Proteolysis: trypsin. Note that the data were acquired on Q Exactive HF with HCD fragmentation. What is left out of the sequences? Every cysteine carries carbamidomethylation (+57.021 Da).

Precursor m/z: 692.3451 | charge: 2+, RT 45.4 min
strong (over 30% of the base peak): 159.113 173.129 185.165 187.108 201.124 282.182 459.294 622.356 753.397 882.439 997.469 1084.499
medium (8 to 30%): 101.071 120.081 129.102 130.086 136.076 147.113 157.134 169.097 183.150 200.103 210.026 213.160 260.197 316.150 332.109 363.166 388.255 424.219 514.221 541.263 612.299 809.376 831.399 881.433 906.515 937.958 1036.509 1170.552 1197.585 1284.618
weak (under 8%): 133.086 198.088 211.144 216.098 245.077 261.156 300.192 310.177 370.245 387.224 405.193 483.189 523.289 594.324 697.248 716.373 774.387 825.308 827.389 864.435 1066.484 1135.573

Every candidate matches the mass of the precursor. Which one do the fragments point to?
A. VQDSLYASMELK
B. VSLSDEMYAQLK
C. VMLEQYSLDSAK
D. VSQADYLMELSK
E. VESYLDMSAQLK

B, which is VSLSDEMYAQLK.

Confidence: firm
Labelled peaks: 101.071 Q immonium, 129.102 y1-18, 130.086 y1-17, 136.076 Y immonium, 147.113 y1, 159.113 a2, 169.097 b2-18, 173.129 int SL-28, 187.108 b2, 200.103 int AQ, 201.124 int SL, 245.077 int DE, 260.197 y2, 282.182 b3-18, 300.192 b3, 316.150 int LSD, 332.109 int SDE, 363.166 int YAQ, 370.245 y3-18, 387.224 b4, 388.255 y3, 459.294 y4, 622.356 y5, 753.397 y6, 864.435 y7-18, 882.439 y7, 997.469 y8, 1066.484 y9-18, 1084.499 y9, 1197.585 y10, 1284.618 y11